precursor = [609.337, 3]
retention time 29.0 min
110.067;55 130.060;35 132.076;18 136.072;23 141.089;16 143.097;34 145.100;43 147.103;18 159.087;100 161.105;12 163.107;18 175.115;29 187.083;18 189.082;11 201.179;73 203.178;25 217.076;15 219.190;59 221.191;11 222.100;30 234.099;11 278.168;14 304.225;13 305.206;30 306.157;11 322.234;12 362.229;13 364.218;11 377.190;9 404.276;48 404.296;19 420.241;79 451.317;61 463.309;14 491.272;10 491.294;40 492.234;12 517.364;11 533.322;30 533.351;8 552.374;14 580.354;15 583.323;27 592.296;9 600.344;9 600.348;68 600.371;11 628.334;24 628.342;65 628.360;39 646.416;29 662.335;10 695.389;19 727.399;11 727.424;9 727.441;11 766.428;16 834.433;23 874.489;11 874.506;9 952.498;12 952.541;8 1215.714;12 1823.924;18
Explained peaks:
- 451.317: y1
- 580.354: y2
- 695.389: y3
- 766.428: y4
- 952.498: y5
- 491.294: b1
- 628.342: b2
- 727.424: b3
- 364.218: b3(2+)
- 874.489: b4
- 600.348: a2
First choice: (itraq8)-WHVFWADEK(itraq8)
Assignment confidence: 99%
Modified residues: an iTRAQ 8-plex tag on the N-terminus and an iTRAQ 8-plex tag on K9; Elemental formula: C74[13C]14H124N20[15N]2O20; Bond coverage: 8 of 8; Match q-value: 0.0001; Neutral mass: 1824.989 Da; Order not fixed by the main ion series: none

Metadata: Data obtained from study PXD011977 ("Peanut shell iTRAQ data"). Species: Arachis hypogaea. Sample conditions: run type: fraction series; material: shell; extract: high-pH reversed-phase peptide fraction; itraq channels: mixed treatment conditions. The digesting enzyme was trypsin. The peptides were measured on TripleTOF 5600.